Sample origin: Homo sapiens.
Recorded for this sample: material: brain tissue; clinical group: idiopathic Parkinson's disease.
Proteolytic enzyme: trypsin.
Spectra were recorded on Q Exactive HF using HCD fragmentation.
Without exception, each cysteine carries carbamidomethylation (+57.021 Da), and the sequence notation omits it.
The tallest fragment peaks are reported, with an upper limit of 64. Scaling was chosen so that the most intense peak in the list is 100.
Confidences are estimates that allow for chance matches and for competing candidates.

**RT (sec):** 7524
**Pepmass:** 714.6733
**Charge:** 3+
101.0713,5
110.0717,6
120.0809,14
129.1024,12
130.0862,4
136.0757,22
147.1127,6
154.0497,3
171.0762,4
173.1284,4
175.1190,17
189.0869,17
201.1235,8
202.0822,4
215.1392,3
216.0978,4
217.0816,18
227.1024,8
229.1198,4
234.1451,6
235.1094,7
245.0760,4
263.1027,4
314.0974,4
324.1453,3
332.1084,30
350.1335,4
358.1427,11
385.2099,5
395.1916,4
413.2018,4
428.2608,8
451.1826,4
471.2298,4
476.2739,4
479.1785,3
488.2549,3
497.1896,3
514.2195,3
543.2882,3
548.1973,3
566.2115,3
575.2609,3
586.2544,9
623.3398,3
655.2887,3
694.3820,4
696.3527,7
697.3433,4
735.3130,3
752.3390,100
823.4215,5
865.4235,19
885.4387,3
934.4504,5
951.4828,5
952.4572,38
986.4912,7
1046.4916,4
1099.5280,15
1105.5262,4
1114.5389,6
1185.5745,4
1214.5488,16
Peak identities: y1 +K at 147.1127, y2 +S at 234.1451, y4 +EI at 476.2739, y5 +F at 623.3398, y6 +A at 694.3820, y7 +E at 823.4215, y8 +Q at 951.4828, y9 +Y at 1114.5389, y10 +A at 1185.5745, b4 at 413.2018, y1-18 at 129.1024, y1-17 at 130.0862, y8-17 at 934.4504, b4-18 at 395.1916, a4 at 385.2099, imm(Q) at 101.0713, imm(F) at 120.0809, imm(Y) at 136.0757
Likeliest peptide: [Gln->pyro-Glu]-QTTVSNSQQAYQEAFEISK (very strong, 99%)
Molecular formula: C92H140N24O35
Backbone bonds with an ion: 10 of 18
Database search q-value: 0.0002
Source protein: 14-3-3 protein beta/alpha (YWHAB, P31946)
Position in protein: 141-159
Precursor neutral mass: 2140.998 Da
Order not fixed by the main ion series: Q1-V4, S5-Q9, E16-I17